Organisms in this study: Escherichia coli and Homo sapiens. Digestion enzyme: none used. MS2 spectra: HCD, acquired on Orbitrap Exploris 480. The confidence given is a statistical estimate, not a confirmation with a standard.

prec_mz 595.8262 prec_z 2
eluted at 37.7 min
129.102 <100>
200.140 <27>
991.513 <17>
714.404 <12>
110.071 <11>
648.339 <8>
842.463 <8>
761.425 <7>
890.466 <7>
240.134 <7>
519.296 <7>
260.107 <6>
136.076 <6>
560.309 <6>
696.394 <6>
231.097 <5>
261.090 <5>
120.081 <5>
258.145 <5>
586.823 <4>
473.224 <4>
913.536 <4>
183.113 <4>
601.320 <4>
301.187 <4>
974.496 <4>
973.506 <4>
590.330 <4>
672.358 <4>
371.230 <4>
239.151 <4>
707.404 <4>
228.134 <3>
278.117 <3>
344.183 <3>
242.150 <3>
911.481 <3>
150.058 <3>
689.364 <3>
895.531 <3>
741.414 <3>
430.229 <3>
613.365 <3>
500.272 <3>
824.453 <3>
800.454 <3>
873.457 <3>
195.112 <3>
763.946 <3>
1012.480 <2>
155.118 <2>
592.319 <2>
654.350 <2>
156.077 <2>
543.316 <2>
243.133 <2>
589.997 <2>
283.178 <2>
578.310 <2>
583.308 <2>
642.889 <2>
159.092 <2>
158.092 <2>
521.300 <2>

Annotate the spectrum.
| m/z | ion |
|---|---|
| 150.058 | y1 |
| 183.113 | b2-NH3 |
| 200.140 | b2 |
| 260.107 | y2-H2O |
| 261.090 | y2-NH3 |
| 278.117 | y2 |
| 283.178 | b3-H2O |
| 301.187 | b3 |
| 344.183 | int. TEI |
| 371.230 | int. IEK |
| 430.229 | b4 |
| 473.224 | int. TEIE |
| 500.272 | int. EIEK |
| 519.296 | y4 |
| 521.300 | b9 2+ |
| 543.316 | b5 |
| 560.309 | y9 2+ |
| 586.823 | prec-H2O 2+ |
| 648.339 | y5 |
| 654.350 | b6-H2O |
| 672.358 | b6 |
| 761.425 | y6 |
| 800.454 | b7 |
| 890.466 | y7 |
| 895.531 | b8-H2O |
| 913.536 | b8 |
| 973.506 | y8-H2O |
| 991.513 | y8 |

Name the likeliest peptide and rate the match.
{"AKTEIEKLQM": "very high, 99%"}